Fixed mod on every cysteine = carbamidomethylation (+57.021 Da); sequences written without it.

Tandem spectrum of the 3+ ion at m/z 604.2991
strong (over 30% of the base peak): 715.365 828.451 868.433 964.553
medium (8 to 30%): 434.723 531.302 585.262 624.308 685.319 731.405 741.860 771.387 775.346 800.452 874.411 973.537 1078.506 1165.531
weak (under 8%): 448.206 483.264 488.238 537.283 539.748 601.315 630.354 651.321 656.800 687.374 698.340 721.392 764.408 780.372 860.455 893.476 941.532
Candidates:
1. TNILGFSGFVW(kyn)HGDEK (confidence 90%)
Modified residues: oxidation to kynurenine on W11 | Formula: C83H119N21O25 | Precursor error: +3.8 ppm | Intensity explained: 31% | Backbone bonds with an ion: 9 of 15 | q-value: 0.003 | Neutral mass: 1809.875 Da | Order not shown by the fragments: T1-I3, G8-F9, G13-K16
Fragment assignments: 448.206: y4; 539.748: y9++; 585.262: y5; 656.800: y11++; 685.319: y12++; 715.365: b7-H2O; 741.860: y13++; 775.346: y6; 874.411: y7; 1078.506: y9; 1165.531: y10

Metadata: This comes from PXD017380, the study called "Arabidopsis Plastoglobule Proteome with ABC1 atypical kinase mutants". The analysed material came from Arabidopsis thaliana. Experimental condition: strain: Col-0; time: 2.5 weeks growth; medium: soil, 16 hour photoperiod. Cleaved with trypsin. What were the spectra measured on? Q Exactive.